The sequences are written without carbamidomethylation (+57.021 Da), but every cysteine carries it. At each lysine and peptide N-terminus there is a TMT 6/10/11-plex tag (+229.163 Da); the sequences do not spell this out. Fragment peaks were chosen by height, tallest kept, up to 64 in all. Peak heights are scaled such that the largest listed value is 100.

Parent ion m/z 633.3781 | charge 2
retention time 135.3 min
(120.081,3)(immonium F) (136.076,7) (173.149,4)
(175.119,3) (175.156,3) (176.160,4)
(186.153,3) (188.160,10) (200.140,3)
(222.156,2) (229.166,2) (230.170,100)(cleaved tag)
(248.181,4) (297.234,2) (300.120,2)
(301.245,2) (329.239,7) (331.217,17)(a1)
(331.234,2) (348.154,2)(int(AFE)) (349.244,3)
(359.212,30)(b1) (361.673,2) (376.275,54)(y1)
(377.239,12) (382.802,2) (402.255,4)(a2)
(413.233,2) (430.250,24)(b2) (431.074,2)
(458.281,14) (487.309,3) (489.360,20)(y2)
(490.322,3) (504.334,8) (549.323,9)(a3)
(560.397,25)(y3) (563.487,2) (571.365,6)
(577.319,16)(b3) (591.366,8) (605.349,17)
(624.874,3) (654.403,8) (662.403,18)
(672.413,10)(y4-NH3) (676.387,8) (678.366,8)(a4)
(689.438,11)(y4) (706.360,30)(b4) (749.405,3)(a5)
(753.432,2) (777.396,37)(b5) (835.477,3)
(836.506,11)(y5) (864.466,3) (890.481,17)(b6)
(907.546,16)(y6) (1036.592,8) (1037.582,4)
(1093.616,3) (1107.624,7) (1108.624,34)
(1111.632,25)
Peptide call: EAFEAIK
Probability correct: 0.50
Alternative assignments: EAFEALK (0.50)
Observed mass: 1264.742 Da
Apparently also in the isolation window: FLDASGAK, charge 2, m/z 633.88; its peaks: b2 490.322, y3 504.334, y4 591.366, b3 605.349, y5 662.403, b4 676.387

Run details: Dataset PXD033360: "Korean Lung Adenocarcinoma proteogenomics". The origin of the sample is Homo sapiens. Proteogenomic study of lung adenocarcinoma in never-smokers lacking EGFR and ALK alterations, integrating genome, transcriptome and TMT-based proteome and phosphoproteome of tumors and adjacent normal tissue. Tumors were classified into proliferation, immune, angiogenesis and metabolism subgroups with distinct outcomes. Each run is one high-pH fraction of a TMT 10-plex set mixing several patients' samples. Conditions of this sample: material: lung tissue; clinical group: never-smoker lung adenocarcinoma without EGFR or ALK alteration; extract: tryptic peptides, high-pH reversed-phase fraction, global proteome; fraction: 14. The proteins underwent trypsin digestion. These are HCD spectra acquired on Q Exactive.